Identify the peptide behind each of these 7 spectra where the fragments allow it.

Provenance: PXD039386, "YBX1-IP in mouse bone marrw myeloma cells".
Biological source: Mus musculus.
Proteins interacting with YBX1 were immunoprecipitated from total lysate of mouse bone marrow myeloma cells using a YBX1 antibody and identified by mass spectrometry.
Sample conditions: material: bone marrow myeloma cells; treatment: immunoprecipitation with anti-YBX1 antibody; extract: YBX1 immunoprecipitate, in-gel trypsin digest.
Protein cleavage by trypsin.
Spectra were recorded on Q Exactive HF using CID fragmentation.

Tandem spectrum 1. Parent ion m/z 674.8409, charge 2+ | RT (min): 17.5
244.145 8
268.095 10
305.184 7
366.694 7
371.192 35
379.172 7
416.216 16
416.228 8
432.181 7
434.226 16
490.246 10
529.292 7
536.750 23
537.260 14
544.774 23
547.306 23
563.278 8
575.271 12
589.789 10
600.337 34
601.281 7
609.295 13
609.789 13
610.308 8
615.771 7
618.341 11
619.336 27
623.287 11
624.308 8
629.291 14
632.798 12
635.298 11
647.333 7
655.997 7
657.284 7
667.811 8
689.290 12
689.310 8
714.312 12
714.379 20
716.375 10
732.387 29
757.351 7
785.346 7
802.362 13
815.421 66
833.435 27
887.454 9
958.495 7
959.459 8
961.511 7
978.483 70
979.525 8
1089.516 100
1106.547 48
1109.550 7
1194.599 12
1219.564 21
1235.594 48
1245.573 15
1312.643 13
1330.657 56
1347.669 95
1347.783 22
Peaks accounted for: no ion series assigned
Best hit: unassigned

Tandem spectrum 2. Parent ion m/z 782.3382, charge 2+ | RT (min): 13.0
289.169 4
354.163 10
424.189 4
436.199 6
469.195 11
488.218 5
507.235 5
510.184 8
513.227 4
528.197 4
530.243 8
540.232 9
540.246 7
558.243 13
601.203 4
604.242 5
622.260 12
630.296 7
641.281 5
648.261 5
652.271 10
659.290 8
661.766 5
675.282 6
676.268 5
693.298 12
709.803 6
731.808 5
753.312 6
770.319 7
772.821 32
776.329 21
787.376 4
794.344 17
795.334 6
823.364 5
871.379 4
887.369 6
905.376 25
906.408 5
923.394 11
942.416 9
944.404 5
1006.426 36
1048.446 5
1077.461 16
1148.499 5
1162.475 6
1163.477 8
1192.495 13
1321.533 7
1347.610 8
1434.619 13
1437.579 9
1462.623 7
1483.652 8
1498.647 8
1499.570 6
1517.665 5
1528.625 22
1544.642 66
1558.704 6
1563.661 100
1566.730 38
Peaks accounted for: 354.163 [b3-H2O] | 436.199 [y3] | 469.195 [b4-H2O] | 507.235 [y4] | 530.243 [a5] | 540.232 [b5-H2O] | 558.243 [b5] | 604.242 [y5-H2O] | 622.260 [y5] | 641.281 [b6-H2O] | 652.271 [y12-H2O(2+)] | 659.290 [b6] | 675.282 [y6-H2O] | 676.268 [y6-NH3] | 693.298 [y6] | 770.319 [b7] | 776.329 [y7-H2O] | 794.344 [y7] | 871.379 [b8] | 887.369 [y8-H2O] | 905.376 [y8] | 942.416 [b9] | 1006.426 [y9] | 1077.461 [y10] | 1192.495 [y11] | 1321.533 [y12] | 1434.619 [y13] | 1563.661 [precursor]
Best hit: ELEDATE(-18.01)TADAM(+15.99)NR
Probability correct: 45%
Other possibilities: ELEDATET(-18.01)ADAM(+15.99)NR, 40%; none of these, 15%
Too few site-determining ions to place the modification firmly.

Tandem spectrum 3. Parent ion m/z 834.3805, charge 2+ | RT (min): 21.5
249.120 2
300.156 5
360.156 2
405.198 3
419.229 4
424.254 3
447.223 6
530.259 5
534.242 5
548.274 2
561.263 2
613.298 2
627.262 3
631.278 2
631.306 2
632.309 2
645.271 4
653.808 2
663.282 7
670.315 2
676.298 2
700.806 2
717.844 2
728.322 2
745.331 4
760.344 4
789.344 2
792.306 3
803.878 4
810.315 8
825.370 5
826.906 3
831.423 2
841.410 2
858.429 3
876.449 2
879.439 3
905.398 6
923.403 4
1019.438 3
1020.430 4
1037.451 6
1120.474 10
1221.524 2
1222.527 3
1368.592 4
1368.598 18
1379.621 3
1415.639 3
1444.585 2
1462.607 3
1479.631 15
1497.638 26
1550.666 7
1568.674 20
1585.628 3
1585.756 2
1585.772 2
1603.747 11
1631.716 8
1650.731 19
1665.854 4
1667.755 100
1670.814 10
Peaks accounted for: 300.156 [b3] | 405.198 [y3] | 419.229 [a4] | 447.223 [b4] | 530.259 [b5-H2O] | 534.242 [y4] | 548.274 [b5] | 613.298 [b6-H2O] | 631.306 [b6] | 645.271 [y5-H2O] | 663.282 [y5] | 676.298 [y11-NH3(2+)] | 728.322 [b7-NH3] | 792.306 [y6-H2O] | 810.315 [y6] | 825.370 [precursor-H2O(2+)] | 841.410 [b8-NH3] | 858.429 [b8] | 905.398 [y7-H2O] | 923.403 [y7] | 1019.438 [y8-H2O] | 1020.430 [y8-NH3] | 1037.451 [y8] | 1120.474 [y9] | 1221.524 [y10] | 1222.527 [y10 M+1] | 1368.598 [y11] | 1479.631 [y12-H2O] | 1497.638 [y12] | 1550.666 [y13-H2O] | 1568.674 [y13]
Best hit: VAEFTT(-18.01)NLM(+15.99)EEEEK
Probability correct: 90%
Modified residues: dehydration on T6 and oxidation on M9; Mass error: +4.1 ppm; Bond coverage: 11 of 13; Stretches of unproven order: E12-K14

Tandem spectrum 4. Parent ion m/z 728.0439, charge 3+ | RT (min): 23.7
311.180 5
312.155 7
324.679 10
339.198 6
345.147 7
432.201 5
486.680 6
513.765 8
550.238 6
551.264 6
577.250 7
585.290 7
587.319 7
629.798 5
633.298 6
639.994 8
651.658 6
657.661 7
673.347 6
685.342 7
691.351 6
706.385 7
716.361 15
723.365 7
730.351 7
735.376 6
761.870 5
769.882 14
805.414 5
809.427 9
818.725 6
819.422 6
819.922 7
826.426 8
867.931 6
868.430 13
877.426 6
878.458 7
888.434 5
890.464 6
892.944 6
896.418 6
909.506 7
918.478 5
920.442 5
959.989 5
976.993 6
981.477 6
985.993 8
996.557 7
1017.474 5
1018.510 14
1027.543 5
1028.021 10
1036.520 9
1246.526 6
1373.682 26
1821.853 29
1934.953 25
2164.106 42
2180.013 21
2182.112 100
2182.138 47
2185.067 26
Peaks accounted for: no ion series assigned
Best hit: unknown

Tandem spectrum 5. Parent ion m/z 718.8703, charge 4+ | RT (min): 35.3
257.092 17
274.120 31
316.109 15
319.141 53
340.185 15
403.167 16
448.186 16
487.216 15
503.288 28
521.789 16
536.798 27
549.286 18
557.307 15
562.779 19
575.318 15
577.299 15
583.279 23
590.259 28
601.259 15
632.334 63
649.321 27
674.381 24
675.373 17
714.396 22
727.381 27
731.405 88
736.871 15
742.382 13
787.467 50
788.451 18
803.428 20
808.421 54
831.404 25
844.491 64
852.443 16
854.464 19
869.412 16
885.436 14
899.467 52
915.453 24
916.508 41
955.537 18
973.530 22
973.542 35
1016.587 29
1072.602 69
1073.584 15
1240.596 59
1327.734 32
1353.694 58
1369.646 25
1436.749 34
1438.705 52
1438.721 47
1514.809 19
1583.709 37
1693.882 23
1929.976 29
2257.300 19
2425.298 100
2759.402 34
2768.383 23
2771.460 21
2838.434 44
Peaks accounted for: 319.141 [b3] | 448.186 [b4] | 503.288 [y4] | 536.798 [y9(2+)] | 632.334 [y5] | 731.405 [y6] | 844.491 [y7] | 955.537 [y8-H2O] | 973.530 [y8] | 1072.602 [y9] | 1514.809 [y13] | 2425.298 [y22]
Best hit: NGFEPASLKEEVGEEAIVELVENGK(+57.02)K
Probability correct: 25%
Other possibilities: none of these, 75%

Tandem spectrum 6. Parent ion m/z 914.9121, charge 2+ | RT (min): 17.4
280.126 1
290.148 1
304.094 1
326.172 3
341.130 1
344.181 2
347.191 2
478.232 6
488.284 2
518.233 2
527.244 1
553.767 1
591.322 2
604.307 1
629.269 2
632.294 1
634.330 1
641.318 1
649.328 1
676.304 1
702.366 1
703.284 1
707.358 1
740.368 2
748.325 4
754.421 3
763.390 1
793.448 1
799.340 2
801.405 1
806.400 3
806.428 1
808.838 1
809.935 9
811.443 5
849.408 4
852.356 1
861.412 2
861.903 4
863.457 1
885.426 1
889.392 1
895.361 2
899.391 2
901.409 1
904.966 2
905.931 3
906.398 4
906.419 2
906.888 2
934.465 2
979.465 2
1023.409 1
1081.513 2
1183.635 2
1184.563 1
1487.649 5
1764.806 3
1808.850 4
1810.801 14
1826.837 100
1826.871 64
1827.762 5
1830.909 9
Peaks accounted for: no ion series assigned
Best hit: unidentified

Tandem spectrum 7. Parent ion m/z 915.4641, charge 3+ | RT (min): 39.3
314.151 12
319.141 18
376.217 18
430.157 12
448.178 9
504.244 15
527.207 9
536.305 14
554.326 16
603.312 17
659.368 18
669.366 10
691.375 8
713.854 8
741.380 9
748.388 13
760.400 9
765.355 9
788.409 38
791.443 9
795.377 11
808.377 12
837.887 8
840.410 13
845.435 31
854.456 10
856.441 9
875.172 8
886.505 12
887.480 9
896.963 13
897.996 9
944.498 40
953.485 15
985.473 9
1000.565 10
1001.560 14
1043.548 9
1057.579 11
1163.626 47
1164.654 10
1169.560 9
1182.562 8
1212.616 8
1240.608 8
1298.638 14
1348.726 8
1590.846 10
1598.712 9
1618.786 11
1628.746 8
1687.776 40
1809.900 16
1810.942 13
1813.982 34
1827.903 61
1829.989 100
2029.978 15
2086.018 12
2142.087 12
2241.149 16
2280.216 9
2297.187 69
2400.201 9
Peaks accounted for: 319.141 [b3] | 448.178 [b4] | 504.244 [y4] | 603.312 [y5] | 713.854 [y13-NH3(2+)] | 845.435 [y7] | 944.498 [b9] | 1057.579 [y9] | 1598.712 [b15-H2O] | 1687.776 [b16] | 2142.087 [b20] | 2241.149 [b21] | 2297.187 [y21]
Best hit: NGFEPASLKEEVGEEAIVELVE(+57.02)NGK
Probability correct: 30%
Other possibilities: none of these, 70%